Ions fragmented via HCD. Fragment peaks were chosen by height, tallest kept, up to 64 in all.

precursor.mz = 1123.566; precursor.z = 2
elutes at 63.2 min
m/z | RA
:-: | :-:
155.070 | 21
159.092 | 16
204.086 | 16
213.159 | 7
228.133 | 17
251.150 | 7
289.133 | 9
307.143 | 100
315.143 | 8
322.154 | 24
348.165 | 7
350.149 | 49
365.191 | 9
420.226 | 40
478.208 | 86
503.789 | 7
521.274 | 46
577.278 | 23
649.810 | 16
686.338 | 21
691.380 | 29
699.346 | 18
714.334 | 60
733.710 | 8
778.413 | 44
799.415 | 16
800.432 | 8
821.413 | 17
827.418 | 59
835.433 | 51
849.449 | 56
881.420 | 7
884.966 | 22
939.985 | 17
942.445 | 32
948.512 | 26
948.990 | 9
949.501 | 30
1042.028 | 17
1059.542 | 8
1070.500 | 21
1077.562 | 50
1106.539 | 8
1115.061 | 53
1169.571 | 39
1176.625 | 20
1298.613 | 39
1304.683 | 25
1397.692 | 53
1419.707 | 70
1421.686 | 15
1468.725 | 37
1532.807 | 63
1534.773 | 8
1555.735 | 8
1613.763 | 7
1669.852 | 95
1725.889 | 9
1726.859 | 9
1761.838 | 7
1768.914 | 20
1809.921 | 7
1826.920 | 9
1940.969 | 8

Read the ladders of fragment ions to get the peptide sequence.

For the precursor at m/z 1123.566 in charge state 2+, the neutral mass is 2245.117 Da.

The y-ion series, read from the C-terminus, with a start of 19.018 (water plus a proton):
y2 307.143: +288.125 = tentatively C(+57.02) + K, order unknown
y3 420.226: +113.083 = L/I
y4 521.274: +101.048 = T
y6 691.380: +170.106 = tentatively A + V, or G + L/I, order unknown
y7 778.413: +87.033 = S
y8 849.449: +71.036 = A
y9 948.512: +99.063 = V
y10 1077.562: +129.050 = E
y11 1176.625: +99.063 = V
y12 1304.683: +128.058 = Q
y13 1419.707: +115.024 = D
y14 1532.807: +113.100 = L/I
y15 1669.852: +137.045 = H
y16 1768.914: +99.062 = V
MH+ - last y ion: 477.21 = residues left unassigned

b-ion ladder, read starting at the N-terminus, from a single proton (1.007):
b2 350.149: +349.142 = tentatively W + Y, order unknown
b3 478.208: +128.059 = Q
b4 577.278: +99.070 = V
b5 714.334: +137.056 = H
b6 827.418: +113.084 = L/I
b7 942.445: +115.027 = D
b8 1070.500: +128.055 = Q
b9 1169.571: +99.071 = V
b10 1298.613: +129.042 = E
b11 1397.692: +99.079 = V
b12 1468.725: +71.033 = A
b ion 1826.920: +358.195 = residues left unassigned
Gap from the last b ion to MH+ - H2O: 401.19 = residues left unassigned

The steps fix (349.142 Da)QVHLDQVEVAS(170.106 Da)TL(288.125 Da), where a mass stands for residues that they leave open. Any L could be I.

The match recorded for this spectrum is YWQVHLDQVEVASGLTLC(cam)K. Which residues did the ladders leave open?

349.142 Da is YW, whose residues add up to 349.143.
170.106 Da is GL, whose residues add up to 170.106.
288.125 Da is C(cam)K, whose residues add up to 288.126.
Total: 2245.120 Da calculated, 2245.117 Da from the precursor.

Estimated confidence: 99%
Explained peaks: 159.092 is imm(W), 228.133 is QV internal, 251.150 is HL internal, 289.133 is y2-18, 307.143 is y2, 315.143 is WQ internal, 322.154 is a2, 350.149 is b2, 365.191 is QVH internal, 420.226 is y3, 478.208 is b3, 521.274 is y4, 577.278 is b4, 649.810 is b10^2, 686.338 is a5, 691.380 is y6, 699.346 is b11^2, 714.334 is b5, 778.413 is y7, 827.418 is b6, 835.433 is y15^2, 849.449 is y8, 884.966 is y16^2, 939.985 is y17-18^2, 942.445 is b7, 948.512 is y9, 948.990 is y17^2, 1042.028 is y18^2, 1059.542 is y10-18, 1070.500 is b8, 1077.562 is y10, 1115.061 is parent-17^2, 1169.571 is b9, 1176.625 is y11, 1298.613 is b10, 1304.683 is y12, 1397.692 is b11, 1419.707 is y13, 1468.725 is b12, 1532.807 is y14, 1555.735 is b13, 1669.852 is y15, 1768.914 is y16, 1826.920 is b16